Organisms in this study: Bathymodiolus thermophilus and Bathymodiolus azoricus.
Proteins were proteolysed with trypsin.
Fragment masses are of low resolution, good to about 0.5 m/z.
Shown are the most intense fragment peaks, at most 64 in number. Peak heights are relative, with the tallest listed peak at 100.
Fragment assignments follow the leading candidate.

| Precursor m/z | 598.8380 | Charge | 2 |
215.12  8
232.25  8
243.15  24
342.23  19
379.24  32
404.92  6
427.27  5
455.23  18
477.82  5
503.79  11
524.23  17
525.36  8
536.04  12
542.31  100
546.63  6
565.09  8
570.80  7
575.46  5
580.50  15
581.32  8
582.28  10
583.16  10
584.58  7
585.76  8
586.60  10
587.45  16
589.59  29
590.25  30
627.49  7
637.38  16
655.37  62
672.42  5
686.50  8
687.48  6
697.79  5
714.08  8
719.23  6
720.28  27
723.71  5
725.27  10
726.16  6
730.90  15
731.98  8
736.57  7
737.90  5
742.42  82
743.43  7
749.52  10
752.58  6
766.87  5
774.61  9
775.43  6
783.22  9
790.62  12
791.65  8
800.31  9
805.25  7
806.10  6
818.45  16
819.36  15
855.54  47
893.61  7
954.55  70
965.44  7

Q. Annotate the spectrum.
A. 232.25 [y2], 379.24 [y3], 655.37 [y5], 742.42 [y6], 855.54 [y7], 954.55 [y8], 477.82 [y8^2], 243.15 [b2], 342.23 [b3], 455.23 [b4], 818.45 [b7], 965.44 [b8], 637.38 [b6-H2O], 427.27 [a4], 524.23 [b5-H2O or y4-H2O], 542.31 [y4 or b5], 743.43 [y6 iso1]

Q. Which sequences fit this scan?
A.
* IEVLSLYFGR [0.99]

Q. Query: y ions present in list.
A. y2, y3, y5, y6, y7 and y8.

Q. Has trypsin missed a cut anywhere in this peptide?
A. It has none.

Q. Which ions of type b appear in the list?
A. b2, b3, b4, b7 and b8.